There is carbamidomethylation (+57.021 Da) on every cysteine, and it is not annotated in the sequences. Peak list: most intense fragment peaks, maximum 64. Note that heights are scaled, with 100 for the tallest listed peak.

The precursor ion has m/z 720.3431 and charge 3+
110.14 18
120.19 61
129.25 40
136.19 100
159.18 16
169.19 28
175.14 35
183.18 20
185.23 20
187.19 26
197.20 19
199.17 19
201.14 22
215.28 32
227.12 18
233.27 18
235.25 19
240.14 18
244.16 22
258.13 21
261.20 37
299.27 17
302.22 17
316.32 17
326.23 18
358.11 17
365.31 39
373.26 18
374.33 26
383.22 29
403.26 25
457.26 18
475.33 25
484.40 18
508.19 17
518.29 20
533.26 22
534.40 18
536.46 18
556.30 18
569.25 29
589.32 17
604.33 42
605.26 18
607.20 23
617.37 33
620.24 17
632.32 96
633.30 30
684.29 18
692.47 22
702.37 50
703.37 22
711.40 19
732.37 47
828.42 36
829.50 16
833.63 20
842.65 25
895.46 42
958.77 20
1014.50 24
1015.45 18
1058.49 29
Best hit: MAIGPVVDNGFYYDVDLDR
Assignment confidence: 0.99
Modifications: none; Formula: C97H143N23O31S; Calculated monoisotopic mass: 2158.0041 Da; Precursor neutral mass: 2158.007 Da; Residues the ladder does not order: A2-I3, P5-V6, V7-F11, L17-D18
Identified fragments:
mz,ion
175.14,y1 +R
403.26,y3 +LD
518.29,y4 +D
617.37,y5 +V
732.37,y6 +D
895.46,y7 +Y
1058.49,y8 +Y
1014.50,y18^2
316.32,b3 +MAI
373.26,b4 +G
569.25,b6 +PV
120.19,imm. F
136.19,imm. Y

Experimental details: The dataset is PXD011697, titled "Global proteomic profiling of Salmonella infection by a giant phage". Species: Salmonella phage SPN3US. Recorded for this sample: material: cells; medium: M9CA medium with glucose. Peptides were generated by digestion with trypsin. The instrument used was Orbitrap Fusion Lumos. Fragment masses are of low resolution, good to about 0.5 m/z.